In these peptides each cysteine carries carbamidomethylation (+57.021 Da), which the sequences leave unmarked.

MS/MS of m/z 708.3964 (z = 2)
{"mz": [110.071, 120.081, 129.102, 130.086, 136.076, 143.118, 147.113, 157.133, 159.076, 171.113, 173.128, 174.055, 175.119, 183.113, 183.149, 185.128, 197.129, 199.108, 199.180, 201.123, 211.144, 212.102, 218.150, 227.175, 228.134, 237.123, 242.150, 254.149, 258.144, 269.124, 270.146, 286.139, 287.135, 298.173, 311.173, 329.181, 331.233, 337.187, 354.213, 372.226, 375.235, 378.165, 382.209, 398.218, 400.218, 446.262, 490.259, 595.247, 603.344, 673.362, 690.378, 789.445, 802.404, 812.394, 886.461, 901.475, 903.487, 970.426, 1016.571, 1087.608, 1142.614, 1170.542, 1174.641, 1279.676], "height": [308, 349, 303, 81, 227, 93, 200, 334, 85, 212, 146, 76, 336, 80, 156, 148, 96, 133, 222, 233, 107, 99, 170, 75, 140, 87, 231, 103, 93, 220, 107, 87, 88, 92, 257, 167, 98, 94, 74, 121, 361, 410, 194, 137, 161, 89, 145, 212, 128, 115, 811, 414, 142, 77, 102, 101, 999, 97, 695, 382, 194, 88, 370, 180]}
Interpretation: AGLSALNVSLDSLR (confidence 99%)
Mods: none | Molecular formula: C60H106N18O21 | Precursor error: +0.2 ppm | Matched intensity: 58% | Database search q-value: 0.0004
Explained peaks:
ion	m/z
y8	903.487
y6	690.378
y9	1016.571
y7	789.445
y10	1087.608
y11	1174.641
y3	375.235
y1	175.119
AL-CO internal	157.133
b4-H2O	311.173
LS internal	201.123
b3	242.150
GL internal	171.113
b5-H2O	382.209
b4	329.181
b5	400.218
AL internal	185.128
LS-CO internal	173.128
y4	490.259
LN internal	228.134
y5	603.344
a5	372.226
y8-NH3	886.461
GL-CO internal	143.118
GLS internal	258.144
SA internal	159.076
LS-H2O internal	183.113

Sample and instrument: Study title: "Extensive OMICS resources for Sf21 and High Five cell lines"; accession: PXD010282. Organisms in this study: Spodoptera frugiperda and Trichoplusia ni. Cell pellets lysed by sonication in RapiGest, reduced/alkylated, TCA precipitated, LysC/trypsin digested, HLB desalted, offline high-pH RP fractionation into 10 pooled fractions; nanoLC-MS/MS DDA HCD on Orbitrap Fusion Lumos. Conditions of this sample: strain: Sf21; material: cells; extract: tryptic peptides, high pH reversed-phase prefractionated; method: MaxQuant Andromeda peak list, HCD FTMS. The enzyme used for digestion was trypsin. Multiply charged fragments may be listed at their singly charged m/z, since the data were charge-deconvoluted.